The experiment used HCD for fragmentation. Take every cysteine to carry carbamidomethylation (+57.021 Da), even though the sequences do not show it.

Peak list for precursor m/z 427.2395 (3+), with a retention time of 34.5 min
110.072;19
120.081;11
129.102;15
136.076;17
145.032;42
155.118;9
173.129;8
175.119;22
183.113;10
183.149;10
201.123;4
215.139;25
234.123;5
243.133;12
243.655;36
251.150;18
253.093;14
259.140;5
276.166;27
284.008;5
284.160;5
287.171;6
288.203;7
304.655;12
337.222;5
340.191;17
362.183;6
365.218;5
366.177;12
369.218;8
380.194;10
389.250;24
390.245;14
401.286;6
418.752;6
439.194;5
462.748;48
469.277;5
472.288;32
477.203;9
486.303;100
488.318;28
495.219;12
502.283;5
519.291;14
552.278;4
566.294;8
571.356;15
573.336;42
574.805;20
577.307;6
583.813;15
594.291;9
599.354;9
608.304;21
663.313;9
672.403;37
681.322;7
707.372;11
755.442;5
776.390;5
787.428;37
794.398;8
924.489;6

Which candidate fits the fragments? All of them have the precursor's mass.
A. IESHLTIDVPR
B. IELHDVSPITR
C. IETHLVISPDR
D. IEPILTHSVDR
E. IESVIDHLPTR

Final answer: B, IELHDVSPITR.

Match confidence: confident
Peaks accounted for: y4 (486.303), y8^2 (462.748), y5 (573.336), y7 (787.428), y6 (672.403), y4^2 (243.655), y2 (276.166), a2 (215.139), y3 (389.250), y1 (175.119), b5 (608.304), y10-H2O^2 (574.805), immonium H (110.072), internal LH (251.150), y10^2 (583.813), internal HD (253.093), y9^2 (519.291), b5^2 (304.655), b2 (243.133), internal ELHD (495.219), internal LHD (366.177), b6 (707.372), internal ELH (380.194), b7 (794.398), y8 (924.489), y5^2 (287.171), internal ELH-H2O (362.183), b7-H2O (776.390), y2-NH3 (259.140), internal VSP (284.160), internal HDVS (439.194), y4-NH3 (469.277)